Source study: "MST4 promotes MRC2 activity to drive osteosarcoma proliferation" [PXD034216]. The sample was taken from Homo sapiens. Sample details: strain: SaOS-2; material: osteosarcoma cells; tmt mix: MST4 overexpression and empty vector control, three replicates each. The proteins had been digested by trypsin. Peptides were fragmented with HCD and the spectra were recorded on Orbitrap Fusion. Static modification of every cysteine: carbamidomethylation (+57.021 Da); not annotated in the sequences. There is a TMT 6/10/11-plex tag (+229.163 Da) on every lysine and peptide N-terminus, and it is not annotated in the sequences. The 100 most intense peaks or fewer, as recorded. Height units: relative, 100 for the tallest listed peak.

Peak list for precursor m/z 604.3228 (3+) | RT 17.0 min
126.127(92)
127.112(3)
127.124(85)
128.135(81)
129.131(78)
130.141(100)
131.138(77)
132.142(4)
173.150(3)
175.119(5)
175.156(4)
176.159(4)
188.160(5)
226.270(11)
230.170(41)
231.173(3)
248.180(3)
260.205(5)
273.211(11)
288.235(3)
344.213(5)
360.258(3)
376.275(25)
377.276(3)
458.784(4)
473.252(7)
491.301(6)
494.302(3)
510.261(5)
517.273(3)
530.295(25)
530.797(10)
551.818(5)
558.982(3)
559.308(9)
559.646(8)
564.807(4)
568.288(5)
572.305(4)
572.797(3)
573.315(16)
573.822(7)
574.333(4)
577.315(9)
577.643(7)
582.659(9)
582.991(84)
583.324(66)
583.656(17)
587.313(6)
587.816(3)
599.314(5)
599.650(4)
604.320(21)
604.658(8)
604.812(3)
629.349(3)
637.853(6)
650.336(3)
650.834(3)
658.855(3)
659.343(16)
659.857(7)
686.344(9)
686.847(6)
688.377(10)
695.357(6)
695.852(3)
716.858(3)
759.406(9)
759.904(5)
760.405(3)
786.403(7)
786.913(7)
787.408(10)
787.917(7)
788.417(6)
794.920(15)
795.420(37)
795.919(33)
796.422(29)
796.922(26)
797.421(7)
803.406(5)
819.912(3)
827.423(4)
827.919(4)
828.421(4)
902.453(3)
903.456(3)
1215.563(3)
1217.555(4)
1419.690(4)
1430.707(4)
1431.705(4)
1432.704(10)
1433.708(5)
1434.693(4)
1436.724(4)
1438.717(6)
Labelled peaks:
376.275 y1 +K
491.301 y2 +D
344.213 b1 +N
473.252 b2 +E
530.295 b5++ +NKD
587.313 b6++ +N
688.377 y4-CH4SO
803.406 y5-CH4SO
559.308 a3
582.991 precursor-CH4SO+++
604.320 precursor+++
230.170 intact tag
126.127 reporter ion
127.124 reporter ion
128.135 reporter ion
129.131 reporter ion
130.141 reporter ion
131.138 reporter ion
132.142 reporter ion 13C
231.173 intact tag 13C
377.276 y1 13C
530.797 b5++ 13C
583.324 precursor-CH4SO+++ 13C
583.656 precursor-CH4SO+++ 13C2
587.816 b6++ 13C
604.658 precursor+++ 13C
Plausible peptides:
#1 NENKDNM[+15.9949]DK: firm
Modified residues: oxidation on M7 | Chemical formula: C66[13C]12H130N17[15N]3O26S | Intensity explained: 63% | Bonds covered: 6 of 8 | From protein: Heat shock 70 kDa protein 4L (HSPA4L, O95757) | Measured neutral mass: 1809.947 Da | Order not shown by the fragments: N3-D5